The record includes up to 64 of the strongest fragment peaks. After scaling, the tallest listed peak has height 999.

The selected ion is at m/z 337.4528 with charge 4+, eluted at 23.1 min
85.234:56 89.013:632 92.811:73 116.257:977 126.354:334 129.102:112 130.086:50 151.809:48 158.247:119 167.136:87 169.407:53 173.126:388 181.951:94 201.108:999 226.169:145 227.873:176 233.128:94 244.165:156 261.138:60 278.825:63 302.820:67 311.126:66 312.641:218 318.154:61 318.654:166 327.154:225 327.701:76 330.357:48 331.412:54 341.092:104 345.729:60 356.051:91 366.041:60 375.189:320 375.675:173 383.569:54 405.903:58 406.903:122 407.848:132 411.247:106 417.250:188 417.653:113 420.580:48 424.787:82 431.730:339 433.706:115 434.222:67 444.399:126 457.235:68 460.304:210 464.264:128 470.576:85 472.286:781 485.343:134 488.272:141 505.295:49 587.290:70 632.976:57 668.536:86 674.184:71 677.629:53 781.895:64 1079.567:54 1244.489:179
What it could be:
* PTHYHLLLKPK (prob. 99%)
PTMs: none
Molecular formula: C65H103N17O14
Calculated monoisotopic mass: 1345.7870 Da
Mass error: -3.7 ppm
Share of listed intensity explained: 16%
Source protein: protein-tyrosine-phosphatase (A0A8R1WPE9)
Protein positions: 147-157
Organism: Bombyx mori
Neutral mass: 1345.782 Da
Peak labels:
129.102,y1-18
130.086,y1-17
244.165,y2
318.154,b3-18
375.189,b6^2+
383.569,y9^3+
417.250,y10^3+
424.787,y7^2+
431.730,b7^2+
485.343,y4
488.272,b8^2+

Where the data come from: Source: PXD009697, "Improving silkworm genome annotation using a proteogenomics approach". The sample under study is from Bombyx mori. Proteogenomic reannotation of the silkworm genome using about 9.8 million mass spectra pooled from earlier proteomics analyses of many silkworm tissues (silk glands, gonads, head, brain, endocrine glands, hemolymph, fat body, embryo) of domestic silkworm and posterior silk gland of wild silkworm. Spectra were searched to find new genes, splice variants and corrected gene models. Proteins were cut into peptides with trypsin. Instrument used: LTQ Orbitrap.